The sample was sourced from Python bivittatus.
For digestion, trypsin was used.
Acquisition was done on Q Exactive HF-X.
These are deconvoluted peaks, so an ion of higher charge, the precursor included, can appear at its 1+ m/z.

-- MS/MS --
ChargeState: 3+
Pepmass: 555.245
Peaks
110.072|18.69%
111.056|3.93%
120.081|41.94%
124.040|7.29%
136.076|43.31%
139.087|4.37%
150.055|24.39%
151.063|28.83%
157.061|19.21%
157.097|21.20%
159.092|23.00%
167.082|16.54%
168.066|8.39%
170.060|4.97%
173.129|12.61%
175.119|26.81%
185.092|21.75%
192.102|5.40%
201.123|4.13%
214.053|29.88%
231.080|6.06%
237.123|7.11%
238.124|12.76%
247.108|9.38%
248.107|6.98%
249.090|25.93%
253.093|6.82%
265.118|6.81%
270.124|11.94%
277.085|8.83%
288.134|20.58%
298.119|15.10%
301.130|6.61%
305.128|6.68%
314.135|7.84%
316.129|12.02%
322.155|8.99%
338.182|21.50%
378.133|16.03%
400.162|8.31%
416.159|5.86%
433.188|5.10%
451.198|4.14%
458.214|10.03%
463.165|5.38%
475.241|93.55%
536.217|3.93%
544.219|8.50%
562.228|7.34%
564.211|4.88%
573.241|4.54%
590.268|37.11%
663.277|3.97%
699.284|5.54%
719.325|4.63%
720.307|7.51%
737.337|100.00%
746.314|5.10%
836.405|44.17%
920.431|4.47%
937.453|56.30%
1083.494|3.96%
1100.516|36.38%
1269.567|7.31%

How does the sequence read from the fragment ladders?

For the precursor at m/z 555.245 in charge state 3+, the neutral mass is 1662.713 Da.

y ladder from the C-terminus, baseline water + proton = 19.018:
y1 175.119: +156.101 = R
y2 338.182: +163.063 = Y
y3 475.241: +137.059 = H
y4 590.268: +115.027 = D
y5 737.337: +147.069 = F
y6 836.405: +99.068 = V
y7 937.453: +101.048 = T
y8 1100.516: +163.063 = Y
Spacing between the final y ion and MH+: 563.20 = an unassigned stretch

Beginning at a proton (1.007), read the b ions from the N-terminus:
b2 249.090: +248.083 = perhaps M(+15.99) + T (order unknown)
b3 378.133: +129.043 = E
b4 564.211: +186.078 = W

Reading, N- to C-terminus: [248.083 Da]EWYTVFDHYR (unresolved stretches are given as masses).

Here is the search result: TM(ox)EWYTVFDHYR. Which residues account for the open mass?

Gap 248.083 -> TM(ox) (248.083)
The peptide's calculated mass is 1662.714 Da.

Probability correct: 99%
Assigned peaks:
* 110.072 = Imm-H
* 120.081 = Imm-F
* 136.076 = Imm-Y
* 159.092 = Imm-W
* 173.129 = internal TV-CO
* 175.119 = y1
* 185.092 = b2-CH4SO
* 201.123 = internal TV
* 231.080 = b2-H2O
* 237.123 = internal YT-CO
* 238.124 = y3 2+
* 247.108 = internal YT-H2O
* 249.090 = b2
* 253.093 = internal DH
* 265.118 = internal YT
* 277.085 = internal M(ox)E
* 288.134 = internal EW-CO
* 298.119 = internal EW-H2O
* 301.130 = internal HY
* 314.135 = b3-CH4SO
* 316.129 = internal EW
* 338.182 = y2
* 378.133 = b3
* 400.162 = internal FDH
* 416.159 = internal DHY
* 433.188 = internal WYT-H2O
* 451.198 = internal WYT
* 458.214 = y3-NH3
* 463.165 = internal M(ox)EW
* 475.241 = y3
* 536.217 = a4
* 564.211 = b4
* 573.241 = y4-NH3
* 590.268 = y4
* 663.277 = b5-CH4SO
* 719.325 = y5-H2O
* 720.307 = y5-NH3
* 737.337 = y5
* 836.405 = y6
* 920.431 = y7-NH3
* 937.453 = y7
* 1083.494 = y8-NH3
* 1100.516 = y8
* 1269.567 = y9-NH3